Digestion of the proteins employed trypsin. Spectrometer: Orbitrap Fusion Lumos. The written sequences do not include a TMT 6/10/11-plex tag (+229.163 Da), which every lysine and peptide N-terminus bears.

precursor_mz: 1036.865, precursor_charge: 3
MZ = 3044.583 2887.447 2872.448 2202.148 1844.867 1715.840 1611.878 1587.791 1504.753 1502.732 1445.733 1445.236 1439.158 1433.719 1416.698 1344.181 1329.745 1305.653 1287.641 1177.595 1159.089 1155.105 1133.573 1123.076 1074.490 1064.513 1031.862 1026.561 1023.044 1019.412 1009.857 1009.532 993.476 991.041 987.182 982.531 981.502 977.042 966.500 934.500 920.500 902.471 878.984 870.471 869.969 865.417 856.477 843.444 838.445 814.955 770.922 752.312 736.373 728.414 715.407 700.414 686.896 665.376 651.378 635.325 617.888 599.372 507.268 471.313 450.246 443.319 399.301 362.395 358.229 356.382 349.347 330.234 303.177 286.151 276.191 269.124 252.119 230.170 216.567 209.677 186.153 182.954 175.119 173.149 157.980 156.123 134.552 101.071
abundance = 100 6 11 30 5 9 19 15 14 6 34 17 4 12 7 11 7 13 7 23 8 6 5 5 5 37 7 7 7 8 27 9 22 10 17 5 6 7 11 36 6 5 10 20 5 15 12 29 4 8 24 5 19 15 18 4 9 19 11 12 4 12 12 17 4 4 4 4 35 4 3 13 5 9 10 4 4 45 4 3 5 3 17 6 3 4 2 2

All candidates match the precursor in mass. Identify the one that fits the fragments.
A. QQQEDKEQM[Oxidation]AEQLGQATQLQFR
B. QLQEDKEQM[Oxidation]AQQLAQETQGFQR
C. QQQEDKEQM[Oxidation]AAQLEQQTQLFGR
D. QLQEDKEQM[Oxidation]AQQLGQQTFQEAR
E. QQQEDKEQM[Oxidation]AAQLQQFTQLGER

Candidate B, QLQEDKEQM[Oxidation]AQQLAQETQGFQR. Number of matched b and y ions: 4 for A, 25 for B, 2 for C, 18 for D and 2 for E.

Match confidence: very high
Peak identities:
Q immonium	101.071
y1	175.119
intact tag	230.170
y2-NH3	286.151
y2	303.177
a1	330.234
b1	358.229
a2	443.319
y3	450.246
b2	471.313
y4	507.268
b3	599.372
y5	635.325
b7++	665.376
b4	728.414
y6	736.373
b10++	838.445
b5	843.444
y7	865.417
b11++	902.471
b12++	966.500
y8	993.476
b13++	1023.044
y9	1064.513
y17++	1133.573
y10	1177.595
y11-H2O	1287.641
y11	1305.653
b7	1329.745
y12-NH3	1416.698
y12	1433.719
y13	1504.753
y14-CH4SO	1587.791
b10-CH4SO	1611.878
y15-CH4SO	1715.840
y17-CH4SO	2202.148